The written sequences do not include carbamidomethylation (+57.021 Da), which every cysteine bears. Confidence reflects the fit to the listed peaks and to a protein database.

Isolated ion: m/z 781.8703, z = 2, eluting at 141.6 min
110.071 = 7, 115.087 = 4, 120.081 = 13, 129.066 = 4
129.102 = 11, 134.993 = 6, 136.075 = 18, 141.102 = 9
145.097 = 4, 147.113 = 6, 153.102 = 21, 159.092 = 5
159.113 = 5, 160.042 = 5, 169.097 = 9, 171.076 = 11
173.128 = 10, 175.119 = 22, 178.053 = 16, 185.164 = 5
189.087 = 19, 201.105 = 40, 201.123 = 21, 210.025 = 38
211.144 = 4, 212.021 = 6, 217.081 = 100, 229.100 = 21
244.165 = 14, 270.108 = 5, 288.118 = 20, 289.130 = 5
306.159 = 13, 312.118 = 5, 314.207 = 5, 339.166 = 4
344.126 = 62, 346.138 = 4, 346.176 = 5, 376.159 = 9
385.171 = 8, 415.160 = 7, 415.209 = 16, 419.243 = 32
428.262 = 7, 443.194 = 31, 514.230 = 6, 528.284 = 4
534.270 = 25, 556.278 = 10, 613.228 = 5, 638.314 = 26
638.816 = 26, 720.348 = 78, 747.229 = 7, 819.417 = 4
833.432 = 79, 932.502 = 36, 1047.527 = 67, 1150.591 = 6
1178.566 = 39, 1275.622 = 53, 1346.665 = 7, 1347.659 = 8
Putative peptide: TDAPMDVIWDIMR, probability 0.99
Modified residues: none
Chemical formula: C68H107N17O21S2
Cleavages seen: 11 of 12
Measured neutral mass: 1561.726 Da
Order not fixed by the main ion series: T1-D2
Labelled peaks: 141.102 -> int. AP-CO, 159.092 -> imm. W, 169.097 -> int. AP, 175.119 -> y1, 189.087 -> a2, 201.105 -> int. PM-CO, 217.081 -> b2, 229.100 -> int. PM, 270.108 -> b3-H2O, 288.118 -> b3, 289.130 -> y2-NH3, 306.159 -> y2, 344.126 -> int. PMD, 385.171 -> b4, 419.243 -> y3, 443.194 -> int. PMDV, 528.284 -> int. IWDI, 534.270 -> y4, 556.278 -> int. PMDVI, 613.228 -> b6-H2O, 638.314 -> y10++, 638.816 -> y10++ M+1, 720.348 -> y5, 833.432 -> y6, 932.502 -> y7, 1047.527 -> y8, 1178.566 -> y9, 1275.622 -> y10, 1346.665 -> y11, 1347.659 -> y11 M+1

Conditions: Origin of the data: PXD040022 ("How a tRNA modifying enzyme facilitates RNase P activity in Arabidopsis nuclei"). Sample from Nicotiana benthamiana. The study examines protein partners of Arabidopsis nuclear RNase P and RNase Z, focusing on the tRNA methyltransferase TRM1A. Tagged Arabidopsis TRM1A (CFP-HA) was transiently expressed in Nicotiana benthamiana leaves, alone or together with FLAG-tagged nuclear RNase Z (TRZ3), and co-purifying proteins were identified by immunoprecipitation and mass spectrometry in triplicate. The proteins were cleaved with trypsin. Instrument = Q Exactive.